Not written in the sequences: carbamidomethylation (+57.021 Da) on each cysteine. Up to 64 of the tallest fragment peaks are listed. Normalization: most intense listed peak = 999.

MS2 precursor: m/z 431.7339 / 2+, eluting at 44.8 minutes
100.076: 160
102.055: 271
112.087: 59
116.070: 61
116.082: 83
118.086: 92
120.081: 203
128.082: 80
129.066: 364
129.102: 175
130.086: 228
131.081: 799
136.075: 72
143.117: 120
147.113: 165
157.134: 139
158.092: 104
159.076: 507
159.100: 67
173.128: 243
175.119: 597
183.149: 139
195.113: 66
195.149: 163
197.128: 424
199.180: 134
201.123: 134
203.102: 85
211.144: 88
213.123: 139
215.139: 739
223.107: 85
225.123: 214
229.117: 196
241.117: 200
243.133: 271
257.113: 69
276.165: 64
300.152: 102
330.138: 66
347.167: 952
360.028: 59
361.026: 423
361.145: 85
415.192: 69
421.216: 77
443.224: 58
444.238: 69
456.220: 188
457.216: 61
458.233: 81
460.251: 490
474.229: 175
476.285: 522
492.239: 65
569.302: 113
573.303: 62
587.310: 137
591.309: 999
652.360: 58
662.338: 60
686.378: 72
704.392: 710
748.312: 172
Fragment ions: 591.31 is y(5), 131.08 is a(2), 704.39 is y(6), 175.12 is y(1), 476.29 is y(4), 159.08 is b(2), 158.09 is y(1)-NH3, 300.15 is ALD internal, 686.38 is y(6)-H2O, 276.17 is y(2), 573.30 is y(5)-H2O, 112.09 is imm(R-NH3)
Ranked matches:
1. SALDSLTR | high, 99%
Chemical formula: C35H63N11O14; Precursor mass error: -2.7 ppm; Intensity explained: 33%; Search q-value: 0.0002; Observed mass: 861.453 Da; Order not fixed by the main ion series: S1-A2, S5-L6

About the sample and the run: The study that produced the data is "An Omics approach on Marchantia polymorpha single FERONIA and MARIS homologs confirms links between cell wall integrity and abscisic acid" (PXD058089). Species of origin: Marchantia polymorpha. Digestion was done with trypsin. Precursors were fragmented using HCD; instrument: Q Exactive Plus.